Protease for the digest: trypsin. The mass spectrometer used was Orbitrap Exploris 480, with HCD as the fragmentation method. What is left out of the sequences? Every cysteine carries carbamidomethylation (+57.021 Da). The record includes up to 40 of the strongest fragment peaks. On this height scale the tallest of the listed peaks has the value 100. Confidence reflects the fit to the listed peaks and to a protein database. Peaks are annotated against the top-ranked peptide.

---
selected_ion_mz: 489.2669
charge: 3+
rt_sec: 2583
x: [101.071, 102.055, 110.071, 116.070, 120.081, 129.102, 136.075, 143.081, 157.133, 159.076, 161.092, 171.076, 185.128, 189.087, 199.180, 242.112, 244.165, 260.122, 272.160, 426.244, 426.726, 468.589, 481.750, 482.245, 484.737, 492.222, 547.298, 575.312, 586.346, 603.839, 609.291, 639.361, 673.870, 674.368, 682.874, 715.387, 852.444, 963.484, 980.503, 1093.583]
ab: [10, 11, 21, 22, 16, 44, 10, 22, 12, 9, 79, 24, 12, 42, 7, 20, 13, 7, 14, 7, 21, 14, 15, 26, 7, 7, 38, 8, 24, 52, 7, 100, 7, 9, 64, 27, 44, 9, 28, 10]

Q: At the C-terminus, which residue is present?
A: The residue is lysine (K).

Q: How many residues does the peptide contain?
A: Peptide length = 12 residues.

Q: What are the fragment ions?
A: 639.36: y10 2+, 161.09: a2, 682.87: y11 2+, 603.84: y9 2+, 129.10: y1-H2O, 852.44: y6, 189.09: b2, 547.30: y8 2+, 980.50: y7, 715.39: y5, 482.25: y7-NH3 2+, 586.35: y4, 171.08: b2-H2O, 426.73: y6 2+, 110.07: immonium H, 242.11: b3-H2O, 481.75: y7-H2O 2+, 272.16: internal SAL, 244.17: y2, 157.13: internal AL-CO, 185.13: internal AL, 102.06: immonium E, 101.07: immonium Q, 1093.58: y8, 674.37: y11-H2O 2+ M+1, 963.48: y7-NH3, 159.08: internal SA, 609.29: internal HEWR, 673.87: y11-H2O 2+, 260.12: b3

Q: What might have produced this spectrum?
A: TSALIQHEWRPK
ID confidence: 99%
Close rivals: nothing close

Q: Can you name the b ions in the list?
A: b2 and b3.